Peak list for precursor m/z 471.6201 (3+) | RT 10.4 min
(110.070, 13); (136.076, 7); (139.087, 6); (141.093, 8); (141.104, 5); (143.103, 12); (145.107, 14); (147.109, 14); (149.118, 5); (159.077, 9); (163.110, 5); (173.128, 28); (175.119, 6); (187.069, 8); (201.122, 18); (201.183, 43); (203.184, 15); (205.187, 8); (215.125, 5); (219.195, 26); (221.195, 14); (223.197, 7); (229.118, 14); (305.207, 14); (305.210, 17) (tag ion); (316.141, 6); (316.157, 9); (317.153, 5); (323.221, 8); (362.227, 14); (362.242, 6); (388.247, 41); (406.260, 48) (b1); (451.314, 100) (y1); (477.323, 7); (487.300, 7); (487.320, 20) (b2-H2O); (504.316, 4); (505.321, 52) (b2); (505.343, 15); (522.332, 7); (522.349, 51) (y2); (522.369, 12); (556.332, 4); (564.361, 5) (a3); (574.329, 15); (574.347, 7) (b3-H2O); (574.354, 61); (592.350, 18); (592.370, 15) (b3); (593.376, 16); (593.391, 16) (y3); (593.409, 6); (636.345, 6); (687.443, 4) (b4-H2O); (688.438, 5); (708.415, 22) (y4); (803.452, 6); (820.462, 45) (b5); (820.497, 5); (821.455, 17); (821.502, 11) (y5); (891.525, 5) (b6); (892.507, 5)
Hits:
* (+304.21)-TVSLDAAK(+304.21), high
Molecular formula: C48[13C]14H109N15[15N]2O19; Explained intensity: 41%; Cleavages seen: 7 of 7; Precursor neutral mass: 1411.838 Da; Order not shown by the fragments: none

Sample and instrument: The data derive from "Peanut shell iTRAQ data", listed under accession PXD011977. The material is from Arachis hypogaea. Sample conditions: run type: fraction series; material: shell; extract: high-pH reversed-phase peptide fraction; itraq channels: mixed treatment conditions. Digestion was done with trypsin. Instrument for these spectra: TripleTOF 5600.